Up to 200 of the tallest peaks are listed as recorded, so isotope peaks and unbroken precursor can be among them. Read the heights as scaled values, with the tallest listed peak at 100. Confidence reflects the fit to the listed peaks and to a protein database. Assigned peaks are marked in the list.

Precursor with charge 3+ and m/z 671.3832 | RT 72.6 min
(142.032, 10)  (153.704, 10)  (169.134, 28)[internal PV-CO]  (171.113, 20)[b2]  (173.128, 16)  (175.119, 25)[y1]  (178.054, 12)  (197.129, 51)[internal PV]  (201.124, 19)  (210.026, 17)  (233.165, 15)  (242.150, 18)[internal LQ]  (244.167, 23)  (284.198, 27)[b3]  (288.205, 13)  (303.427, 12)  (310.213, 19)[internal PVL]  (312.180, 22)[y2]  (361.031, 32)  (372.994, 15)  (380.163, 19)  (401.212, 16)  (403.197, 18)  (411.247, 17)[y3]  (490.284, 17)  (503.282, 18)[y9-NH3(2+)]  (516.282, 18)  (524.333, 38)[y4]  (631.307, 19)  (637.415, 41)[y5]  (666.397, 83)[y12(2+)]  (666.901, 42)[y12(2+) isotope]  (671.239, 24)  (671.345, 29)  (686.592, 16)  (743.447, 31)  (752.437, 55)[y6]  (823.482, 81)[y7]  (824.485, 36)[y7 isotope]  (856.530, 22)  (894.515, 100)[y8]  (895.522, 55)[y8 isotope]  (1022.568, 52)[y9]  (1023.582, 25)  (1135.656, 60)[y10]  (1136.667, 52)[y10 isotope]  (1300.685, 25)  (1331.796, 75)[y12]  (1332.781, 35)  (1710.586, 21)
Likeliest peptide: LGLFSYPVLQAADILVHR, probability 0.99
Modified residues: none
Precursor mass error: +1.1 ppm
Share of listed intensity explained: 66%
Bond coverage: 13 of 17
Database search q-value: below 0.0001
Precursor neutral mass: 2011.128 Da
Residues whose order the peaks leave open: L1-G2, F4-Y6, P7-V8

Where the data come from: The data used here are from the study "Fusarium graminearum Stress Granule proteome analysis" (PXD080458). The biological material was derived from Fusarium graminearum. Sample details: extract: stress granule-enriched fraction. Digest: trypsin. Run on Q Exactive.